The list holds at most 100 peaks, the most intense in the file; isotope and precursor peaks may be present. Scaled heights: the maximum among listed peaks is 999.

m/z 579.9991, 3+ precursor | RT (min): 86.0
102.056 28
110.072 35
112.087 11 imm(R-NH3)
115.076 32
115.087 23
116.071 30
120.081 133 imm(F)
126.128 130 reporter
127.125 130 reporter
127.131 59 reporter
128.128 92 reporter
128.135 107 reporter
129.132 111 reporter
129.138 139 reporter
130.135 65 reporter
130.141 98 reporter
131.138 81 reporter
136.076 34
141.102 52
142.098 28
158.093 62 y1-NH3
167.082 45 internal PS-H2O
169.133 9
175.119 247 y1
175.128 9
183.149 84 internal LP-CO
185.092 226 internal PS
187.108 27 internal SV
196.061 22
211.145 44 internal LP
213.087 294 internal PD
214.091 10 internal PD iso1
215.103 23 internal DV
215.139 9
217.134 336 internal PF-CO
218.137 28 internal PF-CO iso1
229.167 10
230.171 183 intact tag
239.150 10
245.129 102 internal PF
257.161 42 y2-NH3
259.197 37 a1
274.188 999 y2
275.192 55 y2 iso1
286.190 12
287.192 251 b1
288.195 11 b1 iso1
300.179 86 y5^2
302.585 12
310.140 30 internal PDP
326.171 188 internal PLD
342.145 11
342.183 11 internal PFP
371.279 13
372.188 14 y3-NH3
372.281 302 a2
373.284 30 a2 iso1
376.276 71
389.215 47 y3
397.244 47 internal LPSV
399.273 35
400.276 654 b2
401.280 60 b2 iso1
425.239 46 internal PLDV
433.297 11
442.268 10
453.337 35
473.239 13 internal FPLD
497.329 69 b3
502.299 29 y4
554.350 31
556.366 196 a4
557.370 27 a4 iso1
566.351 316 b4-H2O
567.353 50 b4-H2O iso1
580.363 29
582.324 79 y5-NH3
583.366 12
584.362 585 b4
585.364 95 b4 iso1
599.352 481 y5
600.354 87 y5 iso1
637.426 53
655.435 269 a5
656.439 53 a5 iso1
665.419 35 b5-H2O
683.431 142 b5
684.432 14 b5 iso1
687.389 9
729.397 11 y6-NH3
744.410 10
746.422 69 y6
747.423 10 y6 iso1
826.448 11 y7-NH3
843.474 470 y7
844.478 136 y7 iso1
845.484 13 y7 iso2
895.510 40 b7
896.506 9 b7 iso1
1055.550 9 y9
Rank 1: (+229.16)-GLPSVPDPFPLDVR
Confidence: firm, 99%
Modifications: a TMT 6/10/11-plex tag on the N-terminus
Chemical formula: C78[13C]4H129N18[15N]O22
Theoretical neutral mass: 1736.9664 Da
Precursor mass error: +5.2 ppm
Explained intensity: 93%
Bonds covered: 12 of 13
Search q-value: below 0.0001
Protein match: Leucine-rich repeat-containing protein 38 (Lrrc38, A2VDH3)
Organism: Mus musculus
Order not shown by the fragments: P6-D7

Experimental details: The sample derives from Mus musculus. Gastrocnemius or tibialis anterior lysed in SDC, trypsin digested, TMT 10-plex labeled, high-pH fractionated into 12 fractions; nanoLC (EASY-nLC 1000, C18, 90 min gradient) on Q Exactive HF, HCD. Sample details: material: skeletal muscle. Cleaved with trypsin. Mass spectrometer used: Q Exactive HF.